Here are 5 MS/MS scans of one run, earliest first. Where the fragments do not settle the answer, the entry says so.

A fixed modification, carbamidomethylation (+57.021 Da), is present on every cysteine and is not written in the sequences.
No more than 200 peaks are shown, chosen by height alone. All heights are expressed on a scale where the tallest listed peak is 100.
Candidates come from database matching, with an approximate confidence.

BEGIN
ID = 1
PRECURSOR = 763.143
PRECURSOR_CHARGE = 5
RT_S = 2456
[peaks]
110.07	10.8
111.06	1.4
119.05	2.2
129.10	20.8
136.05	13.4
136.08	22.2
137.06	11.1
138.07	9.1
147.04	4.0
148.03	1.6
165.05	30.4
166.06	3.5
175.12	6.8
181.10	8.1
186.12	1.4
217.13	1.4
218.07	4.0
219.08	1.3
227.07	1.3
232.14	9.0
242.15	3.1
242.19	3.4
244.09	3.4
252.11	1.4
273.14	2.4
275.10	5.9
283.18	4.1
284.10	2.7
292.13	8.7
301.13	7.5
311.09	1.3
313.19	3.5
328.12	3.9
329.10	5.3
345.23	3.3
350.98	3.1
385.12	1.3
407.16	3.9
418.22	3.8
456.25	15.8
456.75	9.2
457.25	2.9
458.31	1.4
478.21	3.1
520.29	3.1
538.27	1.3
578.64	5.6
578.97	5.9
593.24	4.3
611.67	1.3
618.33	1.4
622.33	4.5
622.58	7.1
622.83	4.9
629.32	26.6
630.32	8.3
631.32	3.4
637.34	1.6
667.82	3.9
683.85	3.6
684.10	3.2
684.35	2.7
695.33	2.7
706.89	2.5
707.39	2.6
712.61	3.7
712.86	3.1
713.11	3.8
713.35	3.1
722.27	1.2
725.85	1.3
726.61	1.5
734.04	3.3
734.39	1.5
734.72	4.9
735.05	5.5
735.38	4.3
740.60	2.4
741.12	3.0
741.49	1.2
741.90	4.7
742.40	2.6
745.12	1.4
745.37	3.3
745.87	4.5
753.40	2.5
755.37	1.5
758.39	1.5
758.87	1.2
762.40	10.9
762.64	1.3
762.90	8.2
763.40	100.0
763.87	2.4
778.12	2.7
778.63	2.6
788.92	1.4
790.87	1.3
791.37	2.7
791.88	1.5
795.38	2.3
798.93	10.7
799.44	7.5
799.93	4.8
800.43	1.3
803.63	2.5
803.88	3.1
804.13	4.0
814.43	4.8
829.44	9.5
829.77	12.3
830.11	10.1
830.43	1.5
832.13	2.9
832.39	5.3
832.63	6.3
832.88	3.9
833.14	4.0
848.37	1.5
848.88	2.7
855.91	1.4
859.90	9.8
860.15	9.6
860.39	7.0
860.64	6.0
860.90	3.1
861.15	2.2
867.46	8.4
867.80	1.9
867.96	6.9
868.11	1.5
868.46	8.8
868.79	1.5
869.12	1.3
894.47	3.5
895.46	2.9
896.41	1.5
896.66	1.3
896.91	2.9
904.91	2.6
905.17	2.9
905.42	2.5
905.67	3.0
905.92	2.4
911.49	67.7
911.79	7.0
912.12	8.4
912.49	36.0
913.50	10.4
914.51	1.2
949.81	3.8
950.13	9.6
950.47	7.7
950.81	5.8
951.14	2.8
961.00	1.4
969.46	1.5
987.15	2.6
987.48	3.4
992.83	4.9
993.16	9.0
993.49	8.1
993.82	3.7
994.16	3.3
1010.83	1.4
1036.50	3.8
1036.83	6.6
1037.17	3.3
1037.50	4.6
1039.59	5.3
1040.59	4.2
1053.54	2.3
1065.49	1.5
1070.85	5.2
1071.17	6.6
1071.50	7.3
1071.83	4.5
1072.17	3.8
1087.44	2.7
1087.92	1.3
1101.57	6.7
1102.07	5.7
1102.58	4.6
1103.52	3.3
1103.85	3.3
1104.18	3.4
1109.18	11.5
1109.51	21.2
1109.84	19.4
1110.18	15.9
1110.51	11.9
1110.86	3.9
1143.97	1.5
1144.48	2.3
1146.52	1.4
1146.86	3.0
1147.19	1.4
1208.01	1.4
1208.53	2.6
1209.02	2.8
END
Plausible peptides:
1) HYQDCMEDMDGRAPGGASVHNAMQLKPGKPNGWR picked at isotope +1, probability 0.45
2) HYQ(deam)DCMEDMDGRAPGGASVHNAMQLKPGKPNGWR, probability 0.45
From protein: ADP-ribosylhydrolase ARH1 (ADPRH, P54922)
Ion assignments (top candidate):
911.49 → y(8)
912.49 → y(8) isotope
629.32 → y(5)
136.08 → imm. Y
456.25 → y(8) 2+
829.77 → y(24) 3+ isotope
110.07 → imm. H
798.93 → y(14) 2+
913.50 → y(8) 2nd isotope
830.11 → y(24) 3+ 2nd isotope
829.44 → y(24) 3+
456.75 → y(8) 2+ isotope
993.16 → y(28) 3+ isotope
867.46 → y(15) 2+
630.32 → y(5) isotope
993.49 → y(28) 3+ 2nd isotope
301.13 → b(2)
867.96 → y(15) 2+ isotope
175.12 → y(1)
1101.57 → y(21) 2+
1036.83 → y(29) 3+ isotope
578.97 → y(15) 3+ isotope
1102.07 → y(21) 2+ isotope
578.64 → y(15) 3+
735.05 → y(21) 3+ isotope
1039.59 → y(9)
734.72 → y(21) 3+
992.83 → y(28) 3+
741.90 → y(13) 2+
1037.50 → y(29) 3+ 3rd isotope
1102.58 → y(21) 2+ 2nd isotope
735.38 → y(21) 3+ 2nd isotope
1040.59 → y(9) isotope
283.18 → internal-KPG
407.16 → internal-YQD
949.81 → y(27) 3+
1036.50 → y(29) 3+
418.22 → y(3)
993.82 → y(28) 3+ 3rd isotope
894.47 → y(8)-NH3
631.32 → y(5) 2nd isotope
1037.17 → y(29) 3+ 2nd isotope
520.29 → y(9) 2+
457.25 → y(8) 2+ 2nd isotope
742.40 → y(13) 2+ isotope
273.14 → a(2)
758.39 → y(22) 3+
611.67 → y(16) 3+
914.51 → y(8) 3rd isotope

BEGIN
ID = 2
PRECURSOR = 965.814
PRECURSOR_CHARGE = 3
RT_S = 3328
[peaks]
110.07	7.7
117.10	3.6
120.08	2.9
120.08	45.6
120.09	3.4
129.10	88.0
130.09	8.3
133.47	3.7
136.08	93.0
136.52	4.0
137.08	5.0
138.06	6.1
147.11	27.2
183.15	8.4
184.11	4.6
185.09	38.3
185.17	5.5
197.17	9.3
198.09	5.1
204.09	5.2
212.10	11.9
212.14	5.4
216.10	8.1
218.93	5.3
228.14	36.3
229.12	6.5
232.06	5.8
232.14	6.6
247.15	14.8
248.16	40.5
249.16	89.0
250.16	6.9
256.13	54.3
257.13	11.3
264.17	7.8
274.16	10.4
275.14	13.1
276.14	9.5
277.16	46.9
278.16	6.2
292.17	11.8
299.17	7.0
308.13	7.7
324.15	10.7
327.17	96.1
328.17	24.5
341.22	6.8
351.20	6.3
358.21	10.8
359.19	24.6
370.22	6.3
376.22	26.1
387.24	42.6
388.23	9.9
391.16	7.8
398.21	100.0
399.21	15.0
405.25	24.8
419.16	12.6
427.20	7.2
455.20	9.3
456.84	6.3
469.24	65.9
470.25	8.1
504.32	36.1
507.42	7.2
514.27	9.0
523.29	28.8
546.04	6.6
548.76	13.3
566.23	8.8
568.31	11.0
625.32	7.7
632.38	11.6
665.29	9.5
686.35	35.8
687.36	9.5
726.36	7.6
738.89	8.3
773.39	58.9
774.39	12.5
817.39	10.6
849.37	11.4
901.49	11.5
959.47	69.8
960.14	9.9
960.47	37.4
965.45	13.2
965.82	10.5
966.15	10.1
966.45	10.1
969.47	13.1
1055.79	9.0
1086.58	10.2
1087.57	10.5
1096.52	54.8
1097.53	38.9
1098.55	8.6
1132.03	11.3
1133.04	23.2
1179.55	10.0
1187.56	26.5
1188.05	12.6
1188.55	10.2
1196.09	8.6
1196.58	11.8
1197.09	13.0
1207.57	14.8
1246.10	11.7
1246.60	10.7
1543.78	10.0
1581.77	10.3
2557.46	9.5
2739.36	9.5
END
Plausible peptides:
1) KYIVQSGYFVEENLQHWSYFQTK picked at isotope +1, probability 0.90
From protein: ADP-ribosylhydrolase ARH1 (ADPRH, P54922)
Ion assignments:
136.08 → imm. Y
249.16 → internal-YI-CO
129.10 → y(1)-H2O
959.47 → y(7)
773.39 → y(6)
1096.52 → y(8)
277.16 → internal-YI
120.08 → imm. F
387.24 → b(3)-H2O
248.16 → y(2)
1097.53 → y(8) isotope
960.47 → y(7) isotope
228.14 → internal-VQ
504.32 → b(4)
686.35 → y(5)
523.29 → y(4)
147.11 → y(1)
1187.56 → y(19)-NH3 2+
376.22 → y(3)
405.25 → b(3)
359.19 → y(3)-NH3
247.15 → internal-FV
1207.57 → y(9)-NH3
548.76 → y(8) 2+
969.47 → y(15)-H2O 2+
275.14 → b(2)-NH3
1188.05 → y(19)-NH3 2+ isotope
774.39 → y(6) isotope
292.17 → b(2)
632.38 → b(5)
1132.03 → y(18) 2+
358.21 → y(3)-H2O
324.15 → internal-HW
274.16 → b(2)-H2O
1086.58 → b(9)
1188.55 → y(19)-NH3 2+ 2nd isotope
276.14 → internal-FQ
455.20 → internal-SGYF
130.09 → y(1)-NH3
216.10 → internal-QS
264.17 → a(2)
110.07 → imm. H
308.13 → internal-SGY
726.36 → y(11) 2+
250.16 → internal-YI-CO isotope
341.22 → internal-IVQ
229.12 → internal-VE
351.20 → b(6)-H2O 2+
198.09 → internal-QS-H2O
137.08 → imm. Y isotope

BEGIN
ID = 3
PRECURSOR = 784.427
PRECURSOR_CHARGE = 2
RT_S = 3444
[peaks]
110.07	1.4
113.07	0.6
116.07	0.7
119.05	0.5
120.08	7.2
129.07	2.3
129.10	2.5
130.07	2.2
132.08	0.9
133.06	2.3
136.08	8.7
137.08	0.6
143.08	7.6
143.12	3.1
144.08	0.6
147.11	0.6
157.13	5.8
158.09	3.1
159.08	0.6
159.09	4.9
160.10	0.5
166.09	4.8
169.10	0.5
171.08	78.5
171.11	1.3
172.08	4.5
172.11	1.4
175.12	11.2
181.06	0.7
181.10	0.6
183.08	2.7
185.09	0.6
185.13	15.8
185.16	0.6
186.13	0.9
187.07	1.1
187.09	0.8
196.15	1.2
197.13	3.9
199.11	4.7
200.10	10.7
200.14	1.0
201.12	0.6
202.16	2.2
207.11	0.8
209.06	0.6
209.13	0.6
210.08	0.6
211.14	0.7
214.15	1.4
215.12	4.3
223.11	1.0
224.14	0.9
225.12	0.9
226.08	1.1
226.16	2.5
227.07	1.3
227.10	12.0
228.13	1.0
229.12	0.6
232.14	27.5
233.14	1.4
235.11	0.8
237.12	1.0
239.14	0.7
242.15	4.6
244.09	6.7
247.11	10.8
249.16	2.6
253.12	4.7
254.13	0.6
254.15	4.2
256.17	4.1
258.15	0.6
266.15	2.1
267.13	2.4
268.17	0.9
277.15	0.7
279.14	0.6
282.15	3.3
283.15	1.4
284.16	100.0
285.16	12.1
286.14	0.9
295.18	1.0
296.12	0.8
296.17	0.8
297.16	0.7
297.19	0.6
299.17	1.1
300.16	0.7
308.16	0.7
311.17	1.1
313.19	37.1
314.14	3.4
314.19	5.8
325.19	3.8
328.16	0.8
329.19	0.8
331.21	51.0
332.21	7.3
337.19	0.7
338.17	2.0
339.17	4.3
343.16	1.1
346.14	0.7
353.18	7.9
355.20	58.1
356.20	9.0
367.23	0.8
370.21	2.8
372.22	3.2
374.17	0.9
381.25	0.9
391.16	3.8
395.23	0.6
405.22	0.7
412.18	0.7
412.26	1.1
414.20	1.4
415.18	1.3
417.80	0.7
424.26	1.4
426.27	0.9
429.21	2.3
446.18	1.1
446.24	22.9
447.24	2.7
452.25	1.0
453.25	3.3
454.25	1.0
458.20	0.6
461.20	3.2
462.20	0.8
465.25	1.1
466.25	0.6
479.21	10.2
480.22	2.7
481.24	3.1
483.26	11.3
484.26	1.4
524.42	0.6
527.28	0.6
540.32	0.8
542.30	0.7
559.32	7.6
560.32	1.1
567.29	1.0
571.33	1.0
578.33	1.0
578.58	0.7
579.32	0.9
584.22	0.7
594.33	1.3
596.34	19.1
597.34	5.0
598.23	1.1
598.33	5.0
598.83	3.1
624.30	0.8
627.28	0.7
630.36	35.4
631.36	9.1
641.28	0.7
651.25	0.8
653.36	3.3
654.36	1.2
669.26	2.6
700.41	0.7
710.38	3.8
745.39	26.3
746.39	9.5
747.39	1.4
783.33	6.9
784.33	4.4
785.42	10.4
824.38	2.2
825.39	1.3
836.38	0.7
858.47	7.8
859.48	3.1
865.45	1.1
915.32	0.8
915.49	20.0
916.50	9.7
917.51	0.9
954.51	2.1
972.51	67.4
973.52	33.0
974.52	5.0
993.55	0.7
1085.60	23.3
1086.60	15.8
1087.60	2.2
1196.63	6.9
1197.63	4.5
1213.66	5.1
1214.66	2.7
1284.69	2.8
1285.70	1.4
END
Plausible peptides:
1) (ac)-QLAQLGGLDALDVGR, probability 0.99
From protein: ADP-ribosylhydrolase ARH1 (ADPRH, P54922)
Ion assignments:
284.16 → b(2)
171.08 → b(1)
972.51 → y(10)
355.20 → b(3)
331.21 → y(3)
313.19 → internal-LAQ
630.36 → y(6)
973.52 → y(10) isotope
232.14 → y(2)
745.39 → y(7)
1085.60 → y(11)
446.24 → y(4)
915.49 → y(9)
596.34 → b(5)
185.13 → internal-LA
1086.60 → y(11) isotope
285.16 → b(2) isotope
483.26 → b(4)
175.12 → y(1)
200.10 → internal-AQ
916.50 → y(9) isotope
746.39 → y(7) isotope
631.36 → y(6) isotope
356.20 → b(3) isotope
858.47 → y(8)
143.08 → a(1)
559.32 → y(5)
332.21 → y(3) isotope
1196.63 → y(12)-NH3
157.13 → internal-LA-CO
314.19 → internal-LAQ isotope
1213.66 → y(12)
598.33 → y(12)-H2O 2+
974.52 → y(10) 2nd isotope
597.34 → b(5) isotope
242.15 → internal-QL
172.08 → b(1) isotope
1197.63 → y(12)-NH3 isotope
215.12 → y(2)-NH3
256.17 → a(2)
710.38 → b(7)
653.36 → b(6)
158.09 → y(1)-NH3
143.12 → internal-LG-CO
859.48 → y(8) isotope
598.83 → y(12)-H2O 2+ isotope
1284.69 → y(13)
370.21 → internal-AQLG
1214.66 → y(12) isotope
447.24 → y(4) isotope
267.13 → b(2)-NH3
429.21 → y(4)-NH3
1087.60 → y(11) 2nd isotope
266.15 → b(2)-H2O
954.51 → y(10)-H2O
338.17 → b(3)-NH3
214.15 → internal-QL-CO
233.14 → y(2) isotope
484.26 → b(4) isotope
1285.70 → y(13) isotope
747.39 → y(7) 2nd isotope
172.11 → internal-AQ-CO
171.11 → internal-LG
415.18 → internal-DALD
654.36 → b(6) isotope
187.07 → internal-DA
343.16 → internal-GGLD
560.32 → y(5) isotope
299.17 → internal-QLG
465.25 → b(4)-H2O
578.33 → b(5)-H2O
228.13 → internal-LGG
286.14 → internal-GLD
917.51 → y(9) 2nd isotope
426.27 → internal-LAQL
186.13 → internal-LA isotope
300.16 → internal-LDA
337.19 → b(3)-H2O
466.25 → b(4)-H2O isotope
144.08 → a(1) isotope
159.08 → internal-DA-CO
229.12 → internal-LD
201.12 → internal-LD-CO

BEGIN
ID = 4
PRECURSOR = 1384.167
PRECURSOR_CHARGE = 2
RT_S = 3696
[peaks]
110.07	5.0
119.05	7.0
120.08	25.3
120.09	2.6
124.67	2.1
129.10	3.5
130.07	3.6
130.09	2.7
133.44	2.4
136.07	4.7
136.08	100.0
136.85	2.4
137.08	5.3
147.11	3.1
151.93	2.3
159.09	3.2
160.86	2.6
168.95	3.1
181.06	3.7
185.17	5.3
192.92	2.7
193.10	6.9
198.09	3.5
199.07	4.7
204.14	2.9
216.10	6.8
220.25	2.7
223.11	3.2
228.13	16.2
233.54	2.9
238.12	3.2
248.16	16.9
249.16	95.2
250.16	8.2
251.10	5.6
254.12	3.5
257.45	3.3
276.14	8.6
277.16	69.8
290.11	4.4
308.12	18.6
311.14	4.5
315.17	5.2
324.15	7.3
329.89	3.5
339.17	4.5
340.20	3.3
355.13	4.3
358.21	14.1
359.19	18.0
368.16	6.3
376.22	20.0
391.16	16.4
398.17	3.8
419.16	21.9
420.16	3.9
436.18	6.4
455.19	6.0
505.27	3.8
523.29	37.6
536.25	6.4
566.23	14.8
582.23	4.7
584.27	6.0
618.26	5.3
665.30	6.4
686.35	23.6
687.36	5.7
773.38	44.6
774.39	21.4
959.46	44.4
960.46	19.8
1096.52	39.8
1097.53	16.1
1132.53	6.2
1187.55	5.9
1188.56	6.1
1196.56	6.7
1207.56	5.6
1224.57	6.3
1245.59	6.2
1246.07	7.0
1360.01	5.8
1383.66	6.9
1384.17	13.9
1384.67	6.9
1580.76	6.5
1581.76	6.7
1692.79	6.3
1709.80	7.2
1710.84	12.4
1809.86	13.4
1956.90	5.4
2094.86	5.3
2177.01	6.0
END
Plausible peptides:
1) YIVQSGYFVEEN(deam)LQHWSYFQTK, probability 0.50
2) YIVQSGYFVEENLQHWSYFQTK picked at isotope +1, probability 0.40
From protein: ADP-ribosylhydrolase ARH1 (ADPRH, P54922)
Ion assignments (top candidate):
136.08 → imm. Y
249.16 → a(2)
277.16 → b(2)
773.38 → y(6)
959.46 → y(7)
1096.52 → y(8)
523.29 → y(4)
120.08 → imm. F
686.35 → y(5)
774.39 → y(6) isotope
376.22 → b(3)
960.46 → y(7) isotope
308.12 → internal-SGY
359.19 → y(3)-NH3
248.16 → y(2)
228.13 → internal-VQ
1097.53 → y(8) isotope
358.21 → b(3)-H2O
1809.86 → y(14)
276.14 → internal-FQ
250.16 → a(2) isotope
324.15 → internal-HW
1246.07 → y(20) 2+
216.10 → internal-QS
1196.56 → b(19) 2+
436.18 → internal-QSGY
1692.79 → y(13)-H2O
1224.57 → y(9)
368.16 → internal-GYF
1132.53 → y(18) 2+
2177.01 → y(17)
455.19 → internal-SGYF
1187.55 → b(19)-H2O 2+
687.36 → y(5) isotope
1207.56 → y(9)-NH3
251.10 → internal-SY
1956.90 → y(15)
137.08 → imm. Y isotope
315.17 → internal-VQS
110.07 → imm. H
290.11 → internal-SGY-H2O
505.27 → y(4)-H2O
198.09 → internal-QS-H2O
129.10 → y(1)-H2O
223.11 → internal-SY-CO
159.09 → imm. W
147.11 → y(1)
130.09 → y(1)-NH3

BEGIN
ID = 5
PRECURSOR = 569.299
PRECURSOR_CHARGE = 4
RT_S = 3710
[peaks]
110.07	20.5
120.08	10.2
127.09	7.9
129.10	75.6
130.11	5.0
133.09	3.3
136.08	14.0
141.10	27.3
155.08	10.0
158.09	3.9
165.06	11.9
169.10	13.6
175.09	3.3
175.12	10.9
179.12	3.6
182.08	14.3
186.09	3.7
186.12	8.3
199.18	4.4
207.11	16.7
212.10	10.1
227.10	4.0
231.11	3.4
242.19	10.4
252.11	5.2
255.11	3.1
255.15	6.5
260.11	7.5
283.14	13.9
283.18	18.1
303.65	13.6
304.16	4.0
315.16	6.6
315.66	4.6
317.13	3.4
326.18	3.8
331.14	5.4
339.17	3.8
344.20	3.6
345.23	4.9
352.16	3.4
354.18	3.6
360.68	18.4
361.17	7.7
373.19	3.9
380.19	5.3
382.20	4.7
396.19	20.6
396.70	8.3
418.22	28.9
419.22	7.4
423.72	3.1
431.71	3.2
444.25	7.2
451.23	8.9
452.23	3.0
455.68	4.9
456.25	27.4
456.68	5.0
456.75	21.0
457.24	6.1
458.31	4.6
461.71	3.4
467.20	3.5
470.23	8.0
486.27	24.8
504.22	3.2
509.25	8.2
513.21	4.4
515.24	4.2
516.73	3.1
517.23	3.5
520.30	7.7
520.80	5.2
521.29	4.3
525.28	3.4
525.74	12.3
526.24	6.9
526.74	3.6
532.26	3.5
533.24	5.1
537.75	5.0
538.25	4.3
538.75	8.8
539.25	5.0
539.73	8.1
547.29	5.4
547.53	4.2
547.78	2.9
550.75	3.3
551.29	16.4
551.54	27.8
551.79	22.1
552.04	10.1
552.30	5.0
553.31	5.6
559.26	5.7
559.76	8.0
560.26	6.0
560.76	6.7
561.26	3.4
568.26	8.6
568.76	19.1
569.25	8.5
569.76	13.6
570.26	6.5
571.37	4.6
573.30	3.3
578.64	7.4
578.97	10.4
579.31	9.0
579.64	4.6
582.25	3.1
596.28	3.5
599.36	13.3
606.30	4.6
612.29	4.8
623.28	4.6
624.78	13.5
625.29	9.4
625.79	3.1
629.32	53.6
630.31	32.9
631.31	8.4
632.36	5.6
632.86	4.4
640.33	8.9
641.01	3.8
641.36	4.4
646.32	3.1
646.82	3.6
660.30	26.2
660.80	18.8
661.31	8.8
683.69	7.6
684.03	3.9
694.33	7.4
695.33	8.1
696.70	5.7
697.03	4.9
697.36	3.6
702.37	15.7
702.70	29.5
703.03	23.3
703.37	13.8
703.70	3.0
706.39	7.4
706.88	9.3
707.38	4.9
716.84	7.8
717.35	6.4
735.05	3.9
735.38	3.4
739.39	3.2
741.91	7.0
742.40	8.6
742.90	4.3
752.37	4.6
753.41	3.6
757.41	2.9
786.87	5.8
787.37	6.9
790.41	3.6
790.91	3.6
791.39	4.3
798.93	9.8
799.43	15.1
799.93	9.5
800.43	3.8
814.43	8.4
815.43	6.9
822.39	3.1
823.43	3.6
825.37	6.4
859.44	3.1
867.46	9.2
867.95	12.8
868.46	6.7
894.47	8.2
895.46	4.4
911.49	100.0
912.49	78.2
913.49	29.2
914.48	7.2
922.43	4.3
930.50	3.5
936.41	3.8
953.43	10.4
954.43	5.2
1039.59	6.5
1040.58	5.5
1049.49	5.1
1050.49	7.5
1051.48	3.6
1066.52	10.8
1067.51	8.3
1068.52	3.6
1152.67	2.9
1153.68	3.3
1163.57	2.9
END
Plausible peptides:
1) APGGASVHNAMQLKPGKPNGWR picked at isotope +1, probability 0.85
2) something unlisted, probability 0.15
From protein: ADP-ribosylhydrolase ARH1 (ADPRH, P54922)
Ion assignments:
911.49 → y(8)
912.49 → y(8) isotope
629.32 → y(5)
702.70 → y(20) 3+ isotope
913.49 → y(8) 2nd isotope
418.22 → y(3)
551.54 → y(21) 4+ isotope
456.25 → y(8) 2+
141.10 → a(2)
703.03 → y(20) 3+ 2nd isotope
551.79 → y(21) 4+ 2nd isotope
456.75 → y(8) 2+ isotope
396.19 → b(9) 2+
110.07 → imm. H
283.18 → internal-KPG
551.29 → y(21) 4+
702.37 → y(20) 3+
799.43 → y(14) 2+ isotope
283.14 → b(4)
703.37 → y(20) 3+ 3rd isotope
169.10 → b(2)
867.95 → y(15) 2+ isotope
175.12 → y(1)
578.97 → y(15) 3+ isotope
212.10 → internal-PGG
552.04 → y(21) 4+ 3rd isotope
798.93 → y(14) 2+
799.93 → y(14) 2+ 2nd isotope
867.46 → y(15) 2+
579.31 → y(15) 3+ 2nd isotope
742.40 → y(13) 2+ isotope
814.43 → y(7)
396.70 → b(9) 2+ isotope
520.30 → y(9) 2+
706.39 → y(12) 2+
578.64 → y(15) 3+
419.22 → y(3) isotope
914.48 → y(8) 3rd isotope
741.91 → y(13) 2+
815.43 → y(7) isotope
868.46 → y(15) 2+ 2nd isotope
315.16 → y(5) 2+
255.15 → a(4)
1039.59 → y(9)
1040.58 → y(9) isotope
331.14 → internal-AMQ
520.80 → y(9) 2+ isotope
612.29 → y(5)-NH3
579.64 → y(15) 3+ 3rd isotope
791.39 → b(9)
742.90 → y(13) 2+ 2nd isotope
515.24 → y(4)-NH3
158.09 → y(1)-NH3
373.19 → internal-MQL
339.17 → b(8) 2+
326.18 → a(5)
800.43 → y(14) 2+ 3rd isotope
186.09 → internal-GGA
790.91 → y(14)-NH3 2+ isotope
790.41 → y(14)-NH3 2+
354.18 → b(5)
532.26 → y(4)
317.13 → internal-NAM
1153.68 → y(10) isotope
431.71 → b(10) 2+
757.41 → y(6)
1152.67 → y(10)

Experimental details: Sample origin: Homo sapiens. Enzyme: trypsin. The data were collected using HCD fragmentation.